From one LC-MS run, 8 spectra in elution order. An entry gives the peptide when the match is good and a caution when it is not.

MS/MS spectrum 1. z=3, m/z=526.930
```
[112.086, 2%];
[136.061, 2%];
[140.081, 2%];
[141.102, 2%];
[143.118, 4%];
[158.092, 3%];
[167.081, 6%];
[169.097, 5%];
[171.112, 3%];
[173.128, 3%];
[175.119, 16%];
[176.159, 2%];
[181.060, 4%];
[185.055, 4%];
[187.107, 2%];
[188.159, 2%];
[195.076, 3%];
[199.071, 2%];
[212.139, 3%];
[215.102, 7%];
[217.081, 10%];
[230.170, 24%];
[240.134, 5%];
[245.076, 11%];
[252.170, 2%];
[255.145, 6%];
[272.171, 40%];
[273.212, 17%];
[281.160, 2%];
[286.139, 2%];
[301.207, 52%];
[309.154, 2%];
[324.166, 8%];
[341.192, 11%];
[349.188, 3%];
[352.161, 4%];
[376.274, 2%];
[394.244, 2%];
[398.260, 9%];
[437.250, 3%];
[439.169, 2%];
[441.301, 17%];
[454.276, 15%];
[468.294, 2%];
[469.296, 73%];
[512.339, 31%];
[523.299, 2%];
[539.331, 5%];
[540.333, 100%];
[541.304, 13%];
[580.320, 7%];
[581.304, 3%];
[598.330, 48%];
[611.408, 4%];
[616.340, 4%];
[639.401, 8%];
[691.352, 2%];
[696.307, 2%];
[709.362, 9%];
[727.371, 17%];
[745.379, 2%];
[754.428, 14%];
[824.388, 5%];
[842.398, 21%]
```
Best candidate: [TMT6plex]-APAAVDEGSIS[Phospho]PR
Confidence: near certain
Protein: DNA excision repair protein ERCC-5 (ERCC5, P28715) | Neutral mass: 1577.768 Da
Explained peaks: imm R-NH3 112.086 | internal PA-CO 141.102 | internal AV-CO 143.118 | y1-NH3 158.092 | internal PA 169.097 | internal AV 171.112 | y1 175.119 | internal VD-CO 187.107 | internal VD 215.102 | internal DE-CO 217.081 | whole tag 230.170 | internal PAA 240.134 | internal DE 245.076 | y2-NH3 255.145 | y2 272.171 | a1 273.212 | internal AVD 286.139 | b1 301.207 | y3-H3PO4 341.192 | b2 398.260 | y3 439.169 | a3 441.301 | y4-H3PO4 454.276 | b3 469.296 | a4 512.339 | b4 540.333 | y5-H3PO4 541.304 | y6-H3PO4 598.330 | a5 611.408 | b5 639.401 | y6 696.307 | y7-H3PO4 727.371 | b6 754.428 | y8-H3PO4 842.398

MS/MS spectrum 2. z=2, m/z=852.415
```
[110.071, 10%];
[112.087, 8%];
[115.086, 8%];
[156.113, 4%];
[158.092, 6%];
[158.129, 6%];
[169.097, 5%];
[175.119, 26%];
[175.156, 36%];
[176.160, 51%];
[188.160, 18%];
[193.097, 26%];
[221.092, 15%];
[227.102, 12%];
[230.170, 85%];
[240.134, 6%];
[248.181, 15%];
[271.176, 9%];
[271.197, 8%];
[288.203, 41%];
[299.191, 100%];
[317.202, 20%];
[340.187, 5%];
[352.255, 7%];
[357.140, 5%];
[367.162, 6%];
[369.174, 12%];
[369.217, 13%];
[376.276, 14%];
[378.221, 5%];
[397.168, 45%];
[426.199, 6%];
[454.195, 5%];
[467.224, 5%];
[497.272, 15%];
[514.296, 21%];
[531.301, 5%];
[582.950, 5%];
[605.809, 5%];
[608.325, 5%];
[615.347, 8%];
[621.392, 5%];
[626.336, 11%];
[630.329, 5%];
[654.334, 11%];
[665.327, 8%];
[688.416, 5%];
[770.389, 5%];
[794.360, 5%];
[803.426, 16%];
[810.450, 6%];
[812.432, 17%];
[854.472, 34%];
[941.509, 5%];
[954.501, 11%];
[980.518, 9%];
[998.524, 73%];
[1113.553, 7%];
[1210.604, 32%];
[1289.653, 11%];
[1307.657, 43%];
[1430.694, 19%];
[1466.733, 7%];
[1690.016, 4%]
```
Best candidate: [TMT6plex]-S[Phospho]PPDGSPAATPEIR
Confidence: near certain
Protein: Myc box-dependent-interacting protein 1 (BIN1, O00499) | Neutral mass: 1702.815 Da
Explained peaks: imm R-NH3 112.087 | y1-NH3 158.092 | internal PA 169.097 | y1 175.119 | internal PE 227.102 | whole tag 230.170 | internal PAA 240.134 | y2-NH3 271.176 | y2 288.203 | internal PEI 340.187 | internal PDGS 357.140 | internal PPDG 367.162 | a1 369.174 | b1 397.168 | internal PPDGS 454.195 | y4-NH3 497.272 | y4 514.296 | y12^2 605.809 | b4-H3PO4 608.325 | y5 615.347 | y13^2 654.334 | prec-H3PO4^2 803.426 | y8 854.472 | y9 941.509 | y10-H2O 980.518 | y10 998.524 | y11 1113.553 | y12 1210.604 | y13-H2O 1289.653 | y13 1307.657

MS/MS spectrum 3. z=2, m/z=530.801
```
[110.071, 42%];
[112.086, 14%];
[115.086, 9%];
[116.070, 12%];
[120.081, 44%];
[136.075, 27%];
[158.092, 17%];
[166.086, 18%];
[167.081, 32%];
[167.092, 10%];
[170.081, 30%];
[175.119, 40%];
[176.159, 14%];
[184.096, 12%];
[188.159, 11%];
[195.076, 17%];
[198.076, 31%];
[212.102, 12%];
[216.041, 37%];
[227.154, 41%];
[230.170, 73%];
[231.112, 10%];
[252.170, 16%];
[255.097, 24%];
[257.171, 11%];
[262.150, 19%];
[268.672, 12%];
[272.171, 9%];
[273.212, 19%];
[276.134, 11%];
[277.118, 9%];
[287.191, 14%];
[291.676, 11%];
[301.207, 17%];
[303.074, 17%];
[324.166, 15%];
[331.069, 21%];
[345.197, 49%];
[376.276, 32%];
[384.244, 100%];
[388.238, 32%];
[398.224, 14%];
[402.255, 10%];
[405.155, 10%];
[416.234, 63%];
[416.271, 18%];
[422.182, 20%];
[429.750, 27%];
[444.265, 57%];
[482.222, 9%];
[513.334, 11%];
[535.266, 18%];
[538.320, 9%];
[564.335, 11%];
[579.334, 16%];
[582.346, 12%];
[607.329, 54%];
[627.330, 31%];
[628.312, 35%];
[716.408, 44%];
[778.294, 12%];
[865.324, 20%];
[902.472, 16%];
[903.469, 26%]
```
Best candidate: [TMT6plex]-DVYLS[Dehydrated]PR
Confidence: very likely
Neutral mass: 1059.587 Da
Explained peaks: imm R-NH3 112.086 | imm Y 136.075 | y1-NH3 158.092 | y1 175.119 | whole tag 230.170 | y2 272.171 | y3-NH3 324.166 | b1 345.197 | a2 416.271 | b2 444.265 | a3 579.334 | b3 607.329 | y6 716.408

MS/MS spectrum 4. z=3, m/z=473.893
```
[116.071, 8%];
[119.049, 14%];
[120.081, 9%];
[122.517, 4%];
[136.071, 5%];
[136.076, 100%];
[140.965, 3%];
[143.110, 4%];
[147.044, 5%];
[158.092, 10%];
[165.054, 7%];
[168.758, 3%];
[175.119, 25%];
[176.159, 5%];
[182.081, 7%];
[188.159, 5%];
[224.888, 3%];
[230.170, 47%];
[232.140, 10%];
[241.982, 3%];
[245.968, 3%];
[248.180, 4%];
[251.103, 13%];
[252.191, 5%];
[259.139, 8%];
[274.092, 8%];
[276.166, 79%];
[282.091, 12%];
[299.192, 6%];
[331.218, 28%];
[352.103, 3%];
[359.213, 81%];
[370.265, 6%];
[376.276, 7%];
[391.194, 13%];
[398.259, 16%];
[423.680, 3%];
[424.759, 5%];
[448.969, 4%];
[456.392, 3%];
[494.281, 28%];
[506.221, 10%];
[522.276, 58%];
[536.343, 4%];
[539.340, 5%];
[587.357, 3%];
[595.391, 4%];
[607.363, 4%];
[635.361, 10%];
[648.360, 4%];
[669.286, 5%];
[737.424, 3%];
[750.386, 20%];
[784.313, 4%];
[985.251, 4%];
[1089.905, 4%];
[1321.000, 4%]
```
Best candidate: [TMT6plex]-EYLDYDDTR selected as M+1
Confidence: near certain
Protein: Nucleolar complex protein 4 homolog (NOC4L, Q9BVI4) | Neutral mass: 1418.657 Da (M+1 peak)
Explained peaks: imm Y 136.076 | y1-NH3 158.092 | y1 175.119 | whole tag 230.170 | y2-NH3 259.139 | y2 276.166 | a1 331.218 | b1 359.213 | y3 391.194 | a2 494.281 | y4 506.221 | b2 522.276 | a3 607.363 | b3 635.361 | y5 669.286 | b4 750.386 | y6 784.313

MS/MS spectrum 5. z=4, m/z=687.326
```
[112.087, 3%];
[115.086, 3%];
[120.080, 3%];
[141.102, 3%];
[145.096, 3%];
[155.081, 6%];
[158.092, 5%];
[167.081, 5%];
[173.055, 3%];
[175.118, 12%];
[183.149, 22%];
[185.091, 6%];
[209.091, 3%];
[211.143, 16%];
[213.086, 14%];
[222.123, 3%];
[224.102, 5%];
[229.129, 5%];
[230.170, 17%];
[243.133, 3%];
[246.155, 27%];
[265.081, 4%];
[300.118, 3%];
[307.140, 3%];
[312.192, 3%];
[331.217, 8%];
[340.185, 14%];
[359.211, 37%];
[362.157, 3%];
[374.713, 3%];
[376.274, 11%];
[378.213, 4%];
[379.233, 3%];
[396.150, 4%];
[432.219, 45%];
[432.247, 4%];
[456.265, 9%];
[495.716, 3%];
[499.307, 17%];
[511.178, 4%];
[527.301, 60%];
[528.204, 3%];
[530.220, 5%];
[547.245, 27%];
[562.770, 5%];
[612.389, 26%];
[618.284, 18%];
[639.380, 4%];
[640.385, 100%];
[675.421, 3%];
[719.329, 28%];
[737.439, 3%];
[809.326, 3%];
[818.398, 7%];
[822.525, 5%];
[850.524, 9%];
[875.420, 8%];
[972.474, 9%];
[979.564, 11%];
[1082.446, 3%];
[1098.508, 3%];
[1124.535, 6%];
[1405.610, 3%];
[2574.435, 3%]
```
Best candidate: [TMT6plex]-EPALPLEPDS[Phospho]GGNTSPGVTAN[Deamidated]GEAR
Confidence: very likely
Protein: Rho guanine nucleotide exchange factor 2 (ARHGEF2, Q92974) | Neutral mass: 2745.275 Da
Explained peaks: imm R-NH3 112.087 | internal PG 155.081 | y1-NH3 158.092 | internal SP-H2O 167.081 | internal N[Deamidated]G 173.055 | y1 175.118 | internal LP-CO 183.149 | internal SP 185.091 | internal LP 211.143 | internal PD 213.086 | y2-NH3 229.129 | whole tag 230.170 | internal LE 243.133 | y2 246.155 | a1 331.217 | internal PLE 340.185 | b1 359.211 | internal PALP 379.233 | y4 432.219 | b2 456.265 | a3 499.307 | b3 527.301 | y5-NH3 530.220 | y5 547.245 | a4 612.389 | y6 618.284 | b4 640.385 | y7 719.329 | b5 737.439 | y8 818.398 | a6 822.525 | b6 850.524 | y9 875.420 | y10 972.474 | b7 979.564

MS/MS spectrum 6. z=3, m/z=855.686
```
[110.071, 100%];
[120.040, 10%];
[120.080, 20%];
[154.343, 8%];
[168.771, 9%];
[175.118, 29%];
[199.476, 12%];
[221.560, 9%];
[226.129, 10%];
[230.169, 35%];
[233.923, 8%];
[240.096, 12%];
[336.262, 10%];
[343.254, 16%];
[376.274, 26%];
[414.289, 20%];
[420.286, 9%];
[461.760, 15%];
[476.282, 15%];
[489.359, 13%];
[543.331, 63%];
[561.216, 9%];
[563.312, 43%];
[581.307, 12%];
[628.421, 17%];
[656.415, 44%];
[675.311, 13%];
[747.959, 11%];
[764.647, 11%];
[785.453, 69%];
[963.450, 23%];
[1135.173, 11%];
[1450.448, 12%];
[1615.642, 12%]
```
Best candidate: [TMT6plex]-LAEIEHS[Phospho]STES[Phospho]S[Phospho]FDSTLSR
Confidence: long shot
Lower-ranked matches: [TMT6plex]-LAEIEHSS[Phospho]TES[Phospho]S[Phospho]FDSTLSR - long shot; [TMT6plex]-LAEIEHS[Phospho]ST[Phospho]ESS[Phospho]FDSTLSR - long shot; [TMT6plex]-LAEIEHSST[Phospho]ES[Phospho]S[Phospho]FDSTLSR - long shot
Neutral mass: 2564.036 Da
Explained peaks under the best match: imm H 110.071 | imm F 120.080 | y1 175.118 | whole tag 230.169 | b1 343.254 | b2 414.289 | b6^2 461.760 | y4 476.282 | b3 543.331 | y5 563.312 | a4 628.421 | b4 656.415 | b5 785.453

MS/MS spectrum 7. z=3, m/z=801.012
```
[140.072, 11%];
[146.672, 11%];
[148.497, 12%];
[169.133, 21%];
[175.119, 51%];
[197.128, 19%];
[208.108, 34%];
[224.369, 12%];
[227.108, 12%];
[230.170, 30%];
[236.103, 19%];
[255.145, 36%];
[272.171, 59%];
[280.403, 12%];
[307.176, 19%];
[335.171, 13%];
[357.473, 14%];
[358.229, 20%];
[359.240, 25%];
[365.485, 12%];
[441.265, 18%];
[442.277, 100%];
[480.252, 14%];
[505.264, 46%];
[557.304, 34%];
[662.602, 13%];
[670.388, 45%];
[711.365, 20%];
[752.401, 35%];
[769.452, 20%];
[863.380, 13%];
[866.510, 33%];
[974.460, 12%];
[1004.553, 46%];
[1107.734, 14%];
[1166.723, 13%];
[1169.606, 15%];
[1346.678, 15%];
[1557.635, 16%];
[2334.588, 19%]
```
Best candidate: [TMT6plex]-AGM[Oxidation]SS[Phospho]NQS[Phospho]ISS[Phospho]PVLDAVPR
Confidence: long shot
Lower-ranked matches: [TMT6plex]-AGM[Oxidation]SS[Phospho]NQSIS[Phospho]S[Phospho]PVLDAVPR - long shot; [TMT6plex]-AGM[Oxidation]S[Phospho]S[Phospho]NQSISS[Phospho]PVLDAVPR - long shot; [TMT6plex]-AGM[Oxidation]S[Phospho]SNQS[Phospho]ISS[Phospho]PVLDAVPR - long shot
Neutral mass: 2400.014 Da
Explained peaks under the best match: internal PV-CO 169.133 | y1 175.119 | internal PV 197.128 | whole tag 230.170 | y2-NH3 255.145 | y2 272.171 | b2 358.229 | b3-CH4SO 441.265 | y4 442.277 | b3 505.264 | y5 557.304 | y6 670.388 | y7 769.452 | y8 866.510

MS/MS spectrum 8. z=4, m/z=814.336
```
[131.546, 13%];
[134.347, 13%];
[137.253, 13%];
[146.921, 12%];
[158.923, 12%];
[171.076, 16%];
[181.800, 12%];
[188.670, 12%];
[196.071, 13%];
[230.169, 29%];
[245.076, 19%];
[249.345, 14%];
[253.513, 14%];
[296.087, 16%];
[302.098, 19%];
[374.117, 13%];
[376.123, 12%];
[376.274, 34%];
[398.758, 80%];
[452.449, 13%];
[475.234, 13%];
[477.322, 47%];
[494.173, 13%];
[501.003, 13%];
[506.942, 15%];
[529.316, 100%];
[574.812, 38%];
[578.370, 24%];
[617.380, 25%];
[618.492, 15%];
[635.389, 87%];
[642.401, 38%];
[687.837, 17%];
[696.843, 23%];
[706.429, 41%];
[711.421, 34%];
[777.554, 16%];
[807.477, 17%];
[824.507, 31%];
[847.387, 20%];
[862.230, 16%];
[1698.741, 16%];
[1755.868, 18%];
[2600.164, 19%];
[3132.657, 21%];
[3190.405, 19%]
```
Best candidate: [TMT6plex]-ALDIS[Phospho]LS[Phospho]S[Phospho]GEEDEGDEEDSTAGTTK[TMT6plex]
Confidence: toss-up
Lower-ranked matches: [TMT6plex]-ALDIS[Phospho]LSS[Phospho]GEEDEGDEEDS[Phospho]TAGTTK[TMT6plex] - long shot; [TMT6plex]-ALDIS[Phospho]LS[Phospho]SGEEDEGDEEDS[Phospho]TAGTTK[TMT6plex] - long shot; [TMT6plex]-ALDISLS[Phospho]S[Phospho]GEEDEGDEEDS[Phospho]TAGTTK[TMT6plex] - long shot
Protein: pre-rRNA 2'-O-ribose RNA methyltransferase FTSJ3 (FTSJ3, Q8IY81) | Neutral mass: 3253.315 Da
Explained peaks under the best match: whole tag 230.169 | internal ED 245.076 | internal DEG 302.098 | internal EED 374.117 | y1 376.274 | y2 477.322 | b3 529.316 | y3 578.370 | y4-H2O 617.380 | y4 635.389 | b4 642.401 | y5 706.429 | b5-H3PO4 711.421 | y6 807.477 | b6-H3PO4 824.507

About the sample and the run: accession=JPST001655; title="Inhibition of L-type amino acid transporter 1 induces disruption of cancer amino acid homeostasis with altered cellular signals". Sample source (organism): Homo sapiens. Phosphoproteomics of three human biliary tract cancer cell lines treated briefly with the LAT1 inhibitor JPH203 versus untreated controls. Cells were treated for 15 or 30 minutes to find immediate phosphorylation signaling changes. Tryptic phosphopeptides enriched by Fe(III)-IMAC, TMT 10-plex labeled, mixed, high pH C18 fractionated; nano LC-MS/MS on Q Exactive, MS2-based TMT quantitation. The sample was digested using trypsin. MS used: Q Exactive.